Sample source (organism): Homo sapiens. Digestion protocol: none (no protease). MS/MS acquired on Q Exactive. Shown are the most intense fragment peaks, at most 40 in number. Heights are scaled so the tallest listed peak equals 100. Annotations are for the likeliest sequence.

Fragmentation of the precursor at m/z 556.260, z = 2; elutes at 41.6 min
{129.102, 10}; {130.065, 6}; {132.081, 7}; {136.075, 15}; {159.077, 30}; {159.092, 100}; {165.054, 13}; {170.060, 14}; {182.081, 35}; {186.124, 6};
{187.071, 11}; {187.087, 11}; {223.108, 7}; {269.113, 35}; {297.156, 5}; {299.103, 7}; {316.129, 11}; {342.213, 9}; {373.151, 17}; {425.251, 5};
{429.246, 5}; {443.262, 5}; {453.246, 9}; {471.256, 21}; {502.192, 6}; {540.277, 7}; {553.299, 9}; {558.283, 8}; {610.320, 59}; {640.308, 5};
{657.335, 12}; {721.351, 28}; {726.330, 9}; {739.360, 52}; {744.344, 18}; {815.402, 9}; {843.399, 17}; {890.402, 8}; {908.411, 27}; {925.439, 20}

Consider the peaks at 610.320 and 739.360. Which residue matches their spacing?
The separation is 129.040, consistent with glutamate (E) at residue mass 129.043.

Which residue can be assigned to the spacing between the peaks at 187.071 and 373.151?
A residue mass of 186.079, that of tryptophan (W), matches the observed gap of 186.080.

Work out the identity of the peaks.
136.08 (imm. Y), 159.08 (a_2), 159.09 (imm. W), 182.08 (y_1), 186.12 (GK internal), 187.07 (b_2), 269.11 (y_2), 316.13 (WE internal), 342.21 (GKGV internal), 373.15 (b_3), 502.19 (b_4), 553.30 (y_5), 610.32 (y_6), 721.35 (y_7-H2O), 739.36 (y_7), 815.40 (a_8), 843.40 (b_8), 908.41 (y_8-NH3), 925.44 (y_8)

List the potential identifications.
  DAWEGKGVSY	0.99

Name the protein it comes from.
BTB/POZ domain-containing protein KCTD18 (KCTD18, Q6PI47), residues 215 to 224.

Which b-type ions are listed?
b2, b3, b4 and b8.

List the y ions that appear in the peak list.
y1, y2, y5, y6, y7 and y8.

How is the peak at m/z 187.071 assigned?
m/z 187.071 is b_2: the first 2 residues (DA), charge 1+.